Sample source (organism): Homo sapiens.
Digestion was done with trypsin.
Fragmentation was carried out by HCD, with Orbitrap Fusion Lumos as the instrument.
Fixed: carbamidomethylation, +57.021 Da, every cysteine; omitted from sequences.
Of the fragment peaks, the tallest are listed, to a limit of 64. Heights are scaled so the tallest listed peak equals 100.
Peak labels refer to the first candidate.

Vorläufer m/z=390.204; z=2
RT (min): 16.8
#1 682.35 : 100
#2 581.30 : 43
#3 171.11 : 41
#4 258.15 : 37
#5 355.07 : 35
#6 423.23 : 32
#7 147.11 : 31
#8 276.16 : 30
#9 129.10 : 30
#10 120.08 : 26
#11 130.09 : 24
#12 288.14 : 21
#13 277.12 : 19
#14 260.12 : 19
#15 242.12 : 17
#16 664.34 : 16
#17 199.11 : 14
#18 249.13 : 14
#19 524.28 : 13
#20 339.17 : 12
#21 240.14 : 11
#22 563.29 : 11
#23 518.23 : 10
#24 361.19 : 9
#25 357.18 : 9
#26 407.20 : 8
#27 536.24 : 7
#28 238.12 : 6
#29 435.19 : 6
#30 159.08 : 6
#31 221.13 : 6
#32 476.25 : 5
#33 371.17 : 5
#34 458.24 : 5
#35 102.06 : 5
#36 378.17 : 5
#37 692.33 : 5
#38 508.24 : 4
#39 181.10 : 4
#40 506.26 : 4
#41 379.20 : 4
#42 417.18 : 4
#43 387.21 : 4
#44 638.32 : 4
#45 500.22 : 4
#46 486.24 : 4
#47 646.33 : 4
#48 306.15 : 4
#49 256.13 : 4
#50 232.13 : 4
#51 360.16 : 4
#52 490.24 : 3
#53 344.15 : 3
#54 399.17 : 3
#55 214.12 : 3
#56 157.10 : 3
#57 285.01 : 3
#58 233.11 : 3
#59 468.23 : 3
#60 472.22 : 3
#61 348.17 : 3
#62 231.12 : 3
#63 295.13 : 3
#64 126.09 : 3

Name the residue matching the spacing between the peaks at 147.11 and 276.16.
Here the gap is 129.05, a match for glutamate (E) with its residue mass of 129.04.

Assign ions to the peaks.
{"102.06": "imm E", "120.08": "imm F", "129.10": "y1-H2O", "130.09": "y1-NH3", "147.11": "y1", "159.08": "int. TG", "171.11": "a2", "181.10": "b2-H2O", "199.11": "b2", "221.13": "int. TF-CO", "231.12": "int. TF-H2O", "238.12": "b3-H2O", "242.12": "int. TGT-H2O", "249.13": "int. TF", "256.13": "b3", "258.15": "y2-H2O", "260.12": "int. TGT", "276.16": "y2", "277.12": "int. FE", "288.14": "int. GTF-H2O", "306.15": "int. GTF", "339.17": "b4-H2O", "357.18": "b4", "360.16": "int. TFE-H2O", "378.17": "int. TFE", "407.20": "int. TGTF", "423.23": "y3", "435.19": "int. GTFE", "486.24": "b5-H2O", "506.26": "y4-H2O", "524.28": "y4", "563.29": "y5-H2O", "581.30": "y5", "664.34": "y6-H2O", "682.35": "y6"}

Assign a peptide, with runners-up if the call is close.
PTGTFEK (very high, 99%)

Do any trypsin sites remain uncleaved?
None were missed.